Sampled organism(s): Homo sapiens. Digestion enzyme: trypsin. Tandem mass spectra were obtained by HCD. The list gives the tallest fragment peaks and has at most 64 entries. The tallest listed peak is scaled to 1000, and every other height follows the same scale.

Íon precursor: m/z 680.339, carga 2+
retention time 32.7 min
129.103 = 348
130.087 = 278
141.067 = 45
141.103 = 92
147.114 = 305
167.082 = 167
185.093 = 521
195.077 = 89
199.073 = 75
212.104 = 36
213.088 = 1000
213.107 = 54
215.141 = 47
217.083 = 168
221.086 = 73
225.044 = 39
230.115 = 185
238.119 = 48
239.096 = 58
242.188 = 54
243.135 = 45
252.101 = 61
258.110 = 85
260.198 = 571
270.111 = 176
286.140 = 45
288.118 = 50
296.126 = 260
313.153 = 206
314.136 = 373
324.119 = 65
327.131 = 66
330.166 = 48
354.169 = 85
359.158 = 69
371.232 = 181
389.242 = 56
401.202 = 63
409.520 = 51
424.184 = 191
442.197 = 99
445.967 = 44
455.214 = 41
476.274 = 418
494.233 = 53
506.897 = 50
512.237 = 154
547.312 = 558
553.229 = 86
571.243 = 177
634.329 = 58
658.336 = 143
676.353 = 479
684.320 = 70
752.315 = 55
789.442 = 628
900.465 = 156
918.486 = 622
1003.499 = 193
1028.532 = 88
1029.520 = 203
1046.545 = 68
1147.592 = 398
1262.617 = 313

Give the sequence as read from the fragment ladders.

The neutral mass is 1358.663 Da for the 2+ precursor at m/z 680.339.

y ions, from the C-terminus, starting at water plus a proton (19.018):
y1 147.114: +128.096 = K
y2 260.198: +113.084 = L/I
y3 389.242: +129.044 = E
y4 476.274: +87.032 = S
y5 547.312: +71.038 = A
y6 676.353: +129.041 = E
y7 789.442: +113.089 = L/I
y8 918.486: +129.044 = E
y9 1046.545: +128.059 = Q
y10 1147.592: +101.047 = T
y11 1262.617: +115.025 = D
How far from the last y ion to MH+? 97.05 = P

Reading the b ions from the N-terminus, with a proton (1.007) as the start:
b2 213.088: +212.081 = tentatively D + P, order unknown
b3 314.136: +101.048 = T
b4 442.197: +128.061 = Q
b5 571.243: +129.046 = E
b6 684.320: +113.077 = L/I

The matched sequence, PDTQELEASEIK, has a theoretical mass of 1358.657 Da. The mass differences alone cannot distinguish L from I.

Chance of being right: 99%
Peak identities:
y1-H2O 129.103
y1-NH3 130.087
y1 147.114
a2 185.093
b2-H2O 195.077
internal DT-H2O 199.073
internal TQ-H2O 212.104
b2 213.088
internal EL-CO 215.141
internal DT 217.083
internal TQ 230.115
y2-H2O 242.188
internal EL 243.135
internal QE 258.110
y2 260.198
internal EAS-H2O 270.111
a3 286.140
internal EAS 288.118
b3-H2O 296.126
b3 314.136
y6-NH3²⁺ 330.166
internal TQE 359.158
y3-H2O 371.232
y3 389.242
b4-H2O 424.184
b4 442.197
y4 476.274
y5 547.312
b5-H2O 553.229
b5 571.243
y6-H2O 658.336
y6 676.353
b6 684.320
y7 789.442
y8-H2O 900.465
y8 918.486
y9-H2O 1028.532
y9-NH3 1029.520
y9 1046.545
y10 1147.592
y11 1262.617